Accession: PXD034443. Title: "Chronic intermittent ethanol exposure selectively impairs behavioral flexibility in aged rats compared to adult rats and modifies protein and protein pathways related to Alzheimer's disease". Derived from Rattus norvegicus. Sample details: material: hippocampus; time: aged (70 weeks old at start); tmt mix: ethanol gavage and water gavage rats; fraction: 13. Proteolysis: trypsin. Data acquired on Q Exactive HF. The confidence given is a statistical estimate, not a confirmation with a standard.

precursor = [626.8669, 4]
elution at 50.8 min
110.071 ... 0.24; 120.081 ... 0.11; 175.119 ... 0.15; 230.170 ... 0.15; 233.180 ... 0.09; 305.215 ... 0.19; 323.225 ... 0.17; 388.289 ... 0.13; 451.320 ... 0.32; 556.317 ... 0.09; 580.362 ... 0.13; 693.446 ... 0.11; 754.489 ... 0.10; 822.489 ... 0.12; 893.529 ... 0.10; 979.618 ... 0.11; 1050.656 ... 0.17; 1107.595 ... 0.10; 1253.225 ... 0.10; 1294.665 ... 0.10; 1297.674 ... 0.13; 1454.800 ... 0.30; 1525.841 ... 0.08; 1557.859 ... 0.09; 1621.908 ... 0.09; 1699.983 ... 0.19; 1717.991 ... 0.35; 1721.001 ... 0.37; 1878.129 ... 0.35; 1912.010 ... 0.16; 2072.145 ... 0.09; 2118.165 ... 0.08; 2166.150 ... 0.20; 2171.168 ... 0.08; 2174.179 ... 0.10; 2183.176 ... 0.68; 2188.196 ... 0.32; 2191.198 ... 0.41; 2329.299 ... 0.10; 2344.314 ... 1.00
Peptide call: (tmtpro)-K(tmtpro)QNAPMTLEEFRK(tmtpro) [0.90]
Mods: a TMTpro tag on the N-terminus, a TMTpro tag on K1 and a TMTpro tag on K13
Theoretical neutral mass: 2503.4402 Da
Cleavages seen: 4 of 12
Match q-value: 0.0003
Protein match: Golgi brefeldin A resistant guanine nucleotide exchange factor 1 (Gbf1, F1M8X9)
Position in protein: 845-857
Protein's organism: Rattus norvegicus
Neutral mass: 2503.438 Da
What each peak is:
  120.081 F immonium
  305.215 cleaved tag
  451.320 y1
  754.489 y3
  979.618 b3
  1050.656 b4
  1454.800 y9
  1525.841 y10